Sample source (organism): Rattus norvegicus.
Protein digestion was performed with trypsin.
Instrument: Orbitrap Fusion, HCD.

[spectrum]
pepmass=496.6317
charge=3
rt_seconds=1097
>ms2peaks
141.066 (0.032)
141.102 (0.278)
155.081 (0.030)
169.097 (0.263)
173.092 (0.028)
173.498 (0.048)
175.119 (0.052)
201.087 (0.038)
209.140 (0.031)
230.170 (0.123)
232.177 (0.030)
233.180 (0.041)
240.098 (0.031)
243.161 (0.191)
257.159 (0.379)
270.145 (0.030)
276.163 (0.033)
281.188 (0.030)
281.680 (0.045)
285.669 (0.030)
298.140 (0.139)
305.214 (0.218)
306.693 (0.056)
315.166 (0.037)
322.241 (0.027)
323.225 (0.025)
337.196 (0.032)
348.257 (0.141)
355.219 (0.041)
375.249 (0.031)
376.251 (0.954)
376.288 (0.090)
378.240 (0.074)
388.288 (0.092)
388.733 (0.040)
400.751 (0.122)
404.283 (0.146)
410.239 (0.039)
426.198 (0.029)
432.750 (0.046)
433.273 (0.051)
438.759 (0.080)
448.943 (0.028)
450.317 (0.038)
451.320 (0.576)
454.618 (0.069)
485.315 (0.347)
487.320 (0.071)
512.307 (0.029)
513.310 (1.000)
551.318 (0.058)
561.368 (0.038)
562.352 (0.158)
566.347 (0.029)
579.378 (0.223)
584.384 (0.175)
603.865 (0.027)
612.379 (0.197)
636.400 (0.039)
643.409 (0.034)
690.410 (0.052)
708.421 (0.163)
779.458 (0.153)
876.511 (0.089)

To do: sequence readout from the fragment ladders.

The precursor ion (m/z 496.6317, charge 3+) has a neutral mass of 1486.873 Da.

The y series goes from the C-terminus, and its starting value is water plus a proton (19.018):
y1 451.320: +432.302 = K(+304.21)
y2 579.378: +128.058 = Q
y3 708.421: +129.043 = E
y4 779.458: +71.037 = A
y5 876.511: +97.053 = P
What is left from the last y ion to MH+: 611.37 = an unresolved gap

In the b series, reading runs from the N-terminus and begins at a proton (1.007):
b1 376.251: +375.244 = A with the terminal +304.21
b2 513.310: +137.059 = H
b3 612.379: +99.069 = V

Calculated mass 1486.875 Da; matched peptide (+304.21)-AHVPAEQK(+304.21).

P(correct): 99%
Ion assignments: int PA-CO (141.102), int PA (169.097), int AE-CO (173.092), int AE (201.087), b2^2 (257.159), y2-NH3^2 (281.680), int PAE (298.140), whole tag (305.214), b3^2 (306.693), a1 (348.257), b4^2 (355.219), b1 (376.251), int PAEQ (426.198), y5^2 (438.759), y1 (451.320), a2 (485.315), b2 (513.310), y2-H2O (561.368), y2-NH3 (562.352), y2 (579.378), a3 (584.384), b3 (612.379), y3-H2O (690.410), y3 (708.421), y4 (779.458), y5 (876.511)